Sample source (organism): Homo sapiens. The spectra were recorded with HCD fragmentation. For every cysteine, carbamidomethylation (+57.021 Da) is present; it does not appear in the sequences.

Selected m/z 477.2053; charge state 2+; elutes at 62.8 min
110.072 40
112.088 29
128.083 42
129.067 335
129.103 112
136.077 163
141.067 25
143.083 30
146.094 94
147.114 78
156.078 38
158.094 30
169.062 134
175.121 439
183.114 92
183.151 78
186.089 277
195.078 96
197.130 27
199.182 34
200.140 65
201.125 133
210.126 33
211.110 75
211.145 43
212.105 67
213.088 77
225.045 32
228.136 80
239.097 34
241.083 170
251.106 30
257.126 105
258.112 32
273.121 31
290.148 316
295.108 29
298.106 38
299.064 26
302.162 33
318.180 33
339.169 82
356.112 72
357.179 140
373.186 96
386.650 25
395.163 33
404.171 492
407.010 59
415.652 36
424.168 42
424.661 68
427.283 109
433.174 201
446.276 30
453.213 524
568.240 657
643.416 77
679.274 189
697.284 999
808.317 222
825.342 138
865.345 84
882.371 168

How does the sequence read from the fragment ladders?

Precursor at m/z 477.2053 and 2+, hence neutral mass 952.396 Da.

The y series is read from the C-terminus and starts from water plus a proton (19.018):
y1 175.121: +156.103 = R
y2 290.148: +115.027 = D
y3 453.213: +163.065 = Y
y4 568.240: +115.027 = D
y5 697.284: +129.044 = E
y6 825.342: +128.058 = Q
y7 882.371: +57.029 = G
Subtract the last y ion from the whole peptide (MH+): 71.03 = A

Beginning at a proton (1.007), read the b ions from the N-terminus:
b? 129.067: +128.060 = possibly Q, or A + G
b? 257.126: +128.059 = Q

Result: AGQEDYDR, 952.389 Da (calculated).

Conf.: very strong
Peak annotations: 697.284 -> y5, 568.240 -> y4, 453.213 -> y3, 404.171 -> y6-H2O 2+, 175.121 -> y1, 129.067 -> b2, 290.148 -> y2, 186.089 -> internal GQ, 808.317 -> y6-NH3, 433.174 -> y7-NH3 2+, 679.274 -> y5-H2O, 882.371 -> y7, 136.077 -> imm. Y, 825.342 -> y6, 257.126 -> b3, 865.345 -> y7-NH3, 258.112 -> internal QE, 273.121 -> y2-NH3, 158.094 -> y1-NH3, 112.088 -> imm. R-NH3